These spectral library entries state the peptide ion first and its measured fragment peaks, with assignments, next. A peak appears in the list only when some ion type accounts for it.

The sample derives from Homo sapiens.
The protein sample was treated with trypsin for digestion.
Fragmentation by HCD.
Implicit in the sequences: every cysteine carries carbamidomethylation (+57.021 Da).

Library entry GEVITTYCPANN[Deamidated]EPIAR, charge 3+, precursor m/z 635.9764
102.056 109 immonium E
133.044 515 immonium C(cam)
136.077 631 immonium Y
141.103 148 int(PA-CO)
157.134 48 int(IA-CO)
158.093 40 y1-NH3+
159.078 363 a2+
169.098 175 int(PA)
175.121 265 y1+
183.151 105 int(PI-CO)
185.093 117 int(TT-H2O)
185.130 41 int(IA)
185.166 227 int(VI-CO)
187.073 922 b2+
187.145 58 int(IT-CO)
197.130 78 int(IT-H2O)
201.125 89 int(EV-CO)
203.104 103 int(TT)
211.145 53 int(PI)
213.161 82 int(VI)
215.140 136 int(IT)
228.652 127 y4++
229.120 42 int(EV)
237.125 128 int(TY-CO)
246.158 144 y2+
258.092 38 int(CP)
258.147 198 a3+
265.120 78 int(TY)
282.183 39 int(PIA)
283.142 109 int(PAN)
286.142 899 b3+
296.107 47 int(YC-CO)
324.104 151 int(YC)
329.129 113 int(CPA)
348.157 183 int(TTY-H2O)
359.121 39 int(NN[Deamidated]E)
359.242 57 y3+
366.168 50 int(TTY)
371.231 80 a4+
398.171 119 int(PANN[Deamidated])
399.225 100 b4+
425.152 61 int(TYC)
439.268 42 y4-NH3+
456.296 935 y4+
483.240 64 y9-NH3++
491.755 407 y9++
500.275 63 b5+
526.200 82 int(TTYC)
562.771 72 y10-H2O++
563.260 101 y10-NH3++
567.329 81 y5-H2O+
571.770 256 y10++
583.310 49 b6-H2O+
585.340 485 y5+
700.367 310 y6+
797.378 78 y7-NH3+
814.411 557 y7+
885.449 162 y8+
965.477 115 y9-NH3+
982.501 999 y9+
1142.535 110 y10+
1305.590 39 y11+
How sure: 0.99

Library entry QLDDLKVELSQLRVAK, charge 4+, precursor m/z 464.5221
101.071 220 a1+
102.055 236 immonium E
129.102 999 y1-H2O+
130.086 325 y1-NH3+
147.113 482 y1+
200.139 76 y2-H2O+
201.125 145 y2-NH3+
214.155 77 a2+
215.139 321 int(EL-CO)
218.150 415 y2+
224.138 32 b2-H2O+
225.123 173 b2-NH3+
229.117 117 int(LD)
242.150 35 b2+
242.186 26 int(LK)
243.133 30 int(EL)
329.182 69 a3+
339.165 27 b3-H2O+
340.149 39 b3-NH3+
397.724 42 b7-H2O++
401.250 211 y7++
424.265 123 y11+++
454.193 370 b4-H2O+
455.310 27 y4-H2O+
457.792 163 y8++
460.018 200 p-H2O++++
460.268 144 p-NH3++++
461.962 161 y12+++
473.316 29 y4+
500.296 36 y13+++
500.633 45 y13+++ 13C
513.310 150 y9-H2O++
522.315 201 y9++
538.646 254 y14+++
567.269 47 b5-H2O+
568.259 44 b5-NH3+
571.848 441 y10++
586.397 96 y5+
635.896 198 y11++
714.453 30 y6+
801.499 170 y7+
914.570 34 y8+
How sure: 0.99

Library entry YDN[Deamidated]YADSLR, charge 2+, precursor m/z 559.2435
158.092 191 y1-NH3+
175.118 953 y1+
251.102 642 a2+
271.176 127 y2-NH3+
274.104 104 int(ADS)
279.096 431 b2+
288.205 86 y2+
375.235 999 y3+
394.122 176 b3+
561.310 710 y5+
724.355 591 y6+
839.393 568 y7+
936.403 97 y8-H2O+
954.420 162 y8+
How sure: 0.99

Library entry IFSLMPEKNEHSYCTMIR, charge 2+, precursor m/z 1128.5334
110.072 73 immonium H
120.081 464 immonium F
175.119 481 y1+
201.124 87 int(SL)
233.165 78 a2+
261.160 174 b2+
330.182 424 b3-H2O+
332.165 53 int(SLM)
348.192 485 b3+
355.197 188 int(PEK)
443.266 341 b4-H2O+
461.276 182 b4+
479.232 95 int(FSLM)
719.834 58 y11++
735.342 50 int(PEKNEH)
823.878 67 y13-H2O++
832.880 999 y13++
843.388 67 y6+
898.402 229 y14++
930.418 91 y7+
998.457 222 y16++
1049.460 62 y8-H2O+
1067.476 258 y8+
1071.993 52 y17++
1119.533 98 p-H2O++
1120.023 255 p-NH3++
1196.516 73 y9+
1310.562 232 y10+
1438.648 172 y11+
1567.701 53 y12+
1664.755 989 y13+
1795.809 82 y14+
How sure: 0.99

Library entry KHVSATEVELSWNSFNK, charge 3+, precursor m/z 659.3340
102.054 340 immonium E
110.071 122 immonium H
120.080 222 immonium F
129.102 537 y1-H2O+
147.112 419 y1+
159.091 436 immonium W
201.123 226 int(LS)
229.118 209 int(EV)
261.157 634 y2+
266.163 145 b2+
274.117 99 int(SW)
365.227 151 b3+
377.199 359 b7++
389.679 133 y6-NH3++
426.735 198 b8++
491.256 246 b9++
495.260 231 y4+
523.306 106 b5+
609.295 439 y5+
624.352 226 b6+
753.389 655 b7+
795.387 321 y6+
852.453 387 b8+
858.425 330 b15++
882.410 999 y7+
981.507 658 b9+
995.504 423 y8+
How sure: 0.99